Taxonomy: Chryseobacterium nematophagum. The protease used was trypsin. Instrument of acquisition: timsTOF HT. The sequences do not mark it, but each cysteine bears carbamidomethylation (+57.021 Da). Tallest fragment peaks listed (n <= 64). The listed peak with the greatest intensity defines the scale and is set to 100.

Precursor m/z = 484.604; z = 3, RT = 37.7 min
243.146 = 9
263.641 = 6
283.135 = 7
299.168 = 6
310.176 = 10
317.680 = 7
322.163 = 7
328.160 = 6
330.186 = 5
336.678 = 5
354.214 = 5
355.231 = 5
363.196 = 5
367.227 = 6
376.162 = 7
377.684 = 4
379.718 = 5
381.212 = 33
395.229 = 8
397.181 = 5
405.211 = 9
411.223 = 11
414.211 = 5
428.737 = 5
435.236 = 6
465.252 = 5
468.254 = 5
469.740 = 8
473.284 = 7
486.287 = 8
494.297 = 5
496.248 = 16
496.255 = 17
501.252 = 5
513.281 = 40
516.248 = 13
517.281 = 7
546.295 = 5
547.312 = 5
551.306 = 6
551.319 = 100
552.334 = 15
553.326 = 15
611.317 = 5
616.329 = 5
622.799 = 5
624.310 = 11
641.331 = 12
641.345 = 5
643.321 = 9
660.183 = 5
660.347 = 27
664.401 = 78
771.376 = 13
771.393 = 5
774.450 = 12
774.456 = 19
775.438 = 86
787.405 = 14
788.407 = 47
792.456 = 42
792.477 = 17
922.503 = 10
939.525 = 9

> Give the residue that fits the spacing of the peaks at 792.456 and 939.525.
Delta = 147.069; match: phenylalanine (F) (residue mass 147.068).

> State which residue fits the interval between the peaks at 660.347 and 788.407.
Difference 128.060, in line with glutamine (Q) (residue mass 128.059).

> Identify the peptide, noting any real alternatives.
GKNNVFQIGLAYK
How sure: 99%

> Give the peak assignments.
243.146: int. KN
283.135: b3-NH3+
310.176: y2+
322.163: b6-NH3++
328.160: int. NNV
355.231: int. IGLA
381.212: y3+
397.181: b4-NH3+
405.211: int. GLAY
414.211: b4+
494.297: y4+
496.248: b5-NH3+
513.281: b5+
551.319: y5+
643.321: b6-NH3+
660.347: b6+
664.401: y6+
771.376: b7-NH3+
775.438: y7-NH3+
788.407: b7+
792.456: y7+
922.503: y8-NH3+
939.525: y8+

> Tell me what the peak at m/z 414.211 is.
The peak at m/z 414.211 comes from b4+, that is, the first 4 residues (GKNN), charge 1+.

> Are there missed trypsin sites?
The enzyme failed to cut after K2, giving a count of 1.

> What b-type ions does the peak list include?
b4, b5, b6 and b7.

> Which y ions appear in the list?
y2, y3, y4, y5, y6, y7 and y8.